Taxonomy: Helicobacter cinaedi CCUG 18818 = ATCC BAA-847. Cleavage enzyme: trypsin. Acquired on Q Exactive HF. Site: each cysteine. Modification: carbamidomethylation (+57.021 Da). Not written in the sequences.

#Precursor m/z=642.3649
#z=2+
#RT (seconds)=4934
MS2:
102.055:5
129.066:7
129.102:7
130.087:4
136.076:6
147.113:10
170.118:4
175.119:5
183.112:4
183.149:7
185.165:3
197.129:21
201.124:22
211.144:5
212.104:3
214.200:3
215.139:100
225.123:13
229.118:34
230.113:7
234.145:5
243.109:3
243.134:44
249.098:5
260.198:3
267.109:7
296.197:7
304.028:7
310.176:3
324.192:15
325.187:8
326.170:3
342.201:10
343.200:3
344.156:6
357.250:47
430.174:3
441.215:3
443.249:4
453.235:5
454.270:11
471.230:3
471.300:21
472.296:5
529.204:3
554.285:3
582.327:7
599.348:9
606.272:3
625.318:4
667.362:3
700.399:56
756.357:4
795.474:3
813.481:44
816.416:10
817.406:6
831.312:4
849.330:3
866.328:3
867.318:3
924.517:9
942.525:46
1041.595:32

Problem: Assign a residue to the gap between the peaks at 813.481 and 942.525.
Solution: The step is 129.044; glutamate (E) has residue mass 129.043 and matches it.

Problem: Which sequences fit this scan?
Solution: EIVEITQNPLK
ID confidence: 99%
Could also be: none

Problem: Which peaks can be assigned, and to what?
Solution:
102.055  a1
129.102  y1-18
130.087  y1-17
147.113  y1
183.149  int. PL-28
201.124  int. VE-28
211.144  int. PL
212.104  int. NP
215.139  a2
225.123  b2-18
229.118  int. VE
230.113  int. TQ
243.109  int. QN
243.134  b2
260.198  y2
324.192  b3-18
325.187  int. NPL
342.201  b3
343.200  int. ITQ
344.156  int. TQN
357.250  y3
443.249  int. VEIT
453.235  b4-18
454.270  y4-17
582.327  y5-17
599.348  y5
667.362  b6-18
700.399  y6
795.474  y7-18
813.481  y7
924.517  y8-18
942.525  y8
1041.595  y9

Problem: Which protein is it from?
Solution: Lipoprotein (HCBAA847_0715, A0AAI8MLV0), residues 293 to 303.

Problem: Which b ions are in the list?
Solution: b2 and b3.